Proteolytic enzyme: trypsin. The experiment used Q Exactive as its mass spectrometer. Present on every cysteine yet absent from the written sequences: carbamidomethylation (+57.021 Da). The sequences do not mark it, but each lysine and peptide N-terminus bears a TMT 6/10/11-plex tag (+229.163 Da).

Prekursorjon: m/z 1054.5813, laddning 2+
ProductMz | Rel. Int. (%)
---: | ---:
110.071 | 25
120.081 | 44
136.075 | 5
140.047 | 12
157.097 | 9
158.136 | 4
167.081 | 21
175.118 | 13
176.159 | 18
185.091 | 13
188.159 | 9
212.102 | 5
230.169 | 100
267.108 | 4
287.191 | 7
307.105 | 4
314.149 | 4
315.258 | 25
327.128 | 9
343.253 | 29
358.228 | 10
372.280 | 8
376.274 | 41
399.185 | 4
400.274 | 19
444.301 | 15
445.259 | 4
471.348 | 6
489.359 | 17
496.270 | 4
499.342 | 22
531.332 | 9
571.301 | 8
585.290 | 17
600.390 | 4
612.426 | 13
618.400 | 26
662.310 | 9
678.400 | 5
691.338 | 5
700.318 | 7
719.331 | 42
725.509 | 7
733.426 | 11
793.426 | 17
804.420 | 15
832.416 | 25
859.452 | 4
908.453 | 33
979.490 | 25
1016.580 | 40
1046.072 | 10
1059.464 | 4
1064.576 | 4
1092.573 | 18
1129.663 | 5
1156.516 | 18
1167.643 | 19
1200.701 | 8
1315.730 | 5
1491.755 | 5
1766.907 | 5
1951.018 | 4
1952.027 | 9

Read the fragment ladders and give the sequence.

The precursor, m/z 1054.5813 with charge state 2+, has neutral mass 2107.148 Da.

y series, C-terminal residue first, counted from water plus a proton (19.018):
y1 376.274: +357.256 = K(+229.16)
y2 489.359: +113.085 = L/I
y3 618.400: +129.041 = E
y4 733.426: +115.026 = D
y 1016.580: +283.154 = unidentified residues
y 1129.663: +113.083 = L/I
y 1200.701: +71.038 = A
y 1315.730: +115.029 = D
What remains between the final y ion and the whole peptide (MH+)? 792.43 = unidentified residues

b series, N-terminal residue first, counted from a proton (1.007):
b1 343.253: +342.246 = L/I with the terminal +229.16
b2 444.301: +101.048 = T
b3 531.332: +87.031 = S
b4 678.400: +147.068 = F
b5 793.426: +115.026 = D
b6 908.453: +115.027 = D
b7 979.490: +71.037 = A
b8 1092.573: +113.083 = L/I

Together the steps give LTSFDDAL{283.154}DELK, with each open stretch written as its mass. Mass does not tell L from I, so L stands for either.

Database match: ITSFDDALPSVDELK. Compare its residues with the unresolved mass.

The gap of 283.154 is PSV, calculated 283.153.
The peptide's calculated mass is 2107.145 Da.

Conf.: confident, 99%
Peak annotations: 120.081 = immonium F, 157.097 = int. PS-CO, 167.081 = int. PS-H2O, 185.091 = int. PS, 230.169 = tag ion, 315.258 = a1, 343.253 = b1, 376.274 = y1, 399.185 = int. PSVD, 444.301 = b2, 471.348 = y2-H2O, 489.359 = y2, 531.332 = b3, 600.390 = y3-H2O, 618.400 = y3, 678.400 = b4, 733.426 = y4, 793.426 = b5, 908.453 = b6, 979.490 = b7, 1016.580 = y7, 1046.072 = p-NH3++, 1064.576 = a8, 1092.573 = b8, 1129.663 = y8, 1200.701 = y9, 1315.730 = y10